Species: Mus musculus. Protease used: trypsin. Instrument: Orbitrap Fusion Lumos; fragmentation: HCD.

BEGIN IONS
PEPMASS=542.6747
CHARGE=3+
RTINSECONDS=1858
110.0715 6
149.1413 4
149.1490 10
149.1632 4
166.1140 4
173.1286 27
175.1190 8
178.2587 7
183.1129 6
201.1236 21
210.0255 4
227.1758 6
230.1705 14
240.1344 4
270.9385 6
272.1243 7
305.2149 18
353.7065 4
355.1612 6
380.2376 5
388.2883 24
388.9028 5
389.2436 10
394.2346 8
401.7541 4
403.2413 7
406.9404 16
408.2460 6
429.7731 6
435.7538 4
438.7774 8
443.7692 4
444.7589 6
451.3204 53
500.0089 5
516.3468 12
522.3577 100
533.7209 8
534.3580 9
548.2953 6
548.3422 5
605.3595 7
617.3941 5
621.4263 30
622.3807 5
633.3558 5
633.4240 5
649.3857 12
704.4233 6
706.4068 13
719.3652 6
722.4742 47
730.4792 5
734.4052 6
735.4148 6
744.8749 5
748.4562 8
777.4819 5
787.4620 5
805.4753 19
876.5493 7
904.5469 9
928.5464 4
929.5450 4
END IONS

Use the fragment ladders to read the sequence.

Converting the precursor at m/z 542.6747 (3+) to neutral mass gives 1625.002 Da.

y ladder from the C-terminus, baseline water + proton = 19.018:
y1 451.3204: +432.3026 = K(+304.21)
y2 522.3577: +71.0373 = A
y3 621.4263: +99.0686 = V
y4 722.4742: +101.0479 = T
Whole peptide (MH+) minus the last y ion: 903.54 = a gap, not read here

In the b series, reading runs from the N-terminus and begins at a proton (1.007):
b2 201.1236: +200.1163 = a gap, perhaps L/I + S, or T + V
b3 633.4240: +432.3004 = K(+304.21)
b4 748.4562: +115.0322 = D
b5 805.4753: +57.0191 = G
b6 904.5469: +99.0716 = V

These singly charged ions give only part of the sequence: {200.1163}K[TMTpro]DGVTVAK[TMTpro].

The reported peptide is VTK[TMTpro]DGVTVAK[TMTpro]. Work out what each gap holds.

200.1163: VT, 200.116 by calculation
Peptide mass: 1625.001 Da (calculated).

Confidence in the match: 99%
Assignments: 173.1286 -> a2; 183.1129 -> b2-H2O; 201.1236 -> b2; 272.1243 -> DGV internal; 305.2149 -> intact tag; 394.2346 -> b5-H2O++; 403.2413 -> b5++; 443.7692 -> b6-H2O++; 451.3204 -> y1; 516.3468 -> TK[TMTpro]-H2O internal; 522.3577 -> y2; 534.3580 -> TK[TMTpro] internal; 605.3595 -> K[TMTpro]DG internal; 621.4263 -> y3; 633.4240 -> b3; 649.3857 -> TK[TMTpro]D internal; 704.4233 -> K[TMTpro]DGV internal; 706.4068 -> TK[TMTpro]DG internal; 722.4742 -> y4; 748.4562 -> b4; 777.4819 -> a5; 787.4620 -> b5-H2O; 805.4753 -> b5; 876.5493 -> a6; 904.5469 -> b6